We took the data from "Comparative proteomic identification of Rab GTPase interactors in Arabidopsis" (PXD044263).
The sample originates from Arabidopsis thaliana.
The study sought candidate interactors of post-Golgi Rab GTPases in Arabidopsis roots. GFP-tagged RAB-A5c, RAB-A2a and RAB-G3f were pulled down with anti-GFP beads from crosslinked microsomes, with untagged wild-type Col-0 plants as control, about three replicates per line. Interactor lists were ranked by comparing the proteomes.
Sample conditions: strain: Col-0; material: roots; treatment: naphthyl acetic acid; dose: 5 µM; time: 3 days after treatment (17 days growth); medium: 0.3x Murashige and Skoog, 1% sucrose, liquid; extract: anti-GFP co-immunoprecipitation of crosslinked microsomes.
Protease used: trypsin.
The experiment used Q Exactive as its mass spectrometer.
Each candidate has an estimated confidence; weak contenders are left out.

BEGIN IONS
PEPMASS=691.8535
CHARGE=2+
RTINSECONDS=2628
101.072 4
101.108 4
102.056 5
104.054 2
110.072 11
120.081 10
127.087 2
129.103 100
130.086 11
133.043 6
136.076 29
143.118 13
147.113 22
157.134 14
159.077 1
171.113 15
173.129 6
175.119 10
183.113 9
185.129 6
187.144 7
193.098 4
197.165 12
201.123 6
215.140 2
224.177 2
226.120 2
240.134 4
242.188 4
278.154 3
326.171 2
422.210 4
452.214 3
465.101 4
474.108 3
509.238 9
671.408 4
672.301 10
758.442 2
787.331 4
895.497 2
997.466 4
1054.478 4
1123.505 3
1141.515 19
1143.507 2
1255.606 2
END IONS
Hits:
#1 KISGPLDYSGSMK | high, 99%
Modified residues: none | Formula: C60H99N15O20S | Calculated mass: 1381.6912 Da | Intensity explained: 58% | Backbone bonds with an ion: 9 of 12 | Source protein: (thale cress) hypothetical protein (AXX17_At1g73560, A0A178WI32) | Taxon: Arabidopsis thaliana | Measured neutral mass: 1381.692 Da | Order taken from the database: K1-I2, P5-L6, G10-S11
What each peak is: 101.108 (a1), 104.054 (imm M), 129.103 (y1-H2O), 130.086 (y1-NH3), 136.076 (imm Y), 147.113 (y1), 224.177 (b2-H2O), 242.188 (b2), 278.154 (y2), 326.171 (internal PLD), 422.210 (y4), 509.238 (y5), 672.301 (y6), 787.331 (y7), 997.466 (y9), 1054.478 (y10), 1123.505 (y11-H2O), 1141.515 (y11)